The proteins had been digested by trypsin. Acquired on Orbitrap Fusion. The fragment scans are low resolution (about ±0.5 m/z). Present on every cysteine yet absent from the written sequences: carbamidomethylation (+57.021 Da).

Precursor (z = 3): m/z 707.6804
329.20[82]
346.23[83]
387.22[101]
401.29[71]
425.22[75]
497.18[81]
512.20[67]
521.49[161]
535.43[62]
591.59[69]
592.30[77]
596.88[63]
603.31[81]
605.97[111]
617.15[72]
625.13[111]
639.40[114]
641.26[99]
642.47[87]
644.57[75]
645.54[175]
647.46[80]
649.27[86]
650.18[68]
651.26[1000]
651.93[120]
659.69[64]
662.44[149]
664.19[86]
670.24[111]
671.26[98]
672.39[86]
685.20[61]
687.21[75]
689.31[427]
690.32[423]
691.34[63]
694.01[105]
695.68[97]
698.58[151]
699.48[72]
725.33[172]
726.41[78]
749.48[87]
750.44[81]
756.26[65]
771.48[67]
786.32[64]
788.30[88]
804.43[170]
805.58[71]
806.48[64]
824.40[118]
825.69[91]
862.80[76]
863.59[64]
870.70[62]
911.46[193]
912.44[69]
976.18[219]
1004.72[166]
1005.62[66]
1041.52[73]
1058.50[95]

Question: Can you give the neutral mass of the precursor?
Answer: Evaluating 3 × (m/z − 1.00728) gives 2120.019 Da.

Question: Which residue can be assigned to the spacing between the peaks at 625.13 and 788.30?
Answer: The observed gap, 163.17, agrees with the residue mass of tyrosine (Y), 163.06.

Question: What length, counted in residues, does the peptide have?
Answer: Residues: 18.

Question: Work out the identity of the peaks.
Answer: y4 512.20 | y6 725.33 | y7 824.40 | y8 911.46 | y9 1058.50 | y10²⁺ 603.31 | y16²⁺ 976.18 | y16³⁺ 651.26 | y17²⁺ 1004.72 | y17³⁺ 670.24 | b5 497.18 | b6 625.13 | b7 788.30 | b10²⁺ 605.97 | b11²⁺ 649.27 | y9-NH3 1041.52 | y6+i 726.41 | y8+i 912.44

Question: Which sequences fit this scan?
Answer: LGPNDQYKFFSVNVDYSK, 99%

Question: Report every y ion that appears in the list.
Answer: y4, y6, y7, y8, y9, y10, y16 and y17.

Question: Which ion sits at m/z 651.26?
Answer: Assignment for m/z 651.26: y16³⁺, i.e. the last 16 residues (PNDQYKFFSVNVDYSK), charge 3+.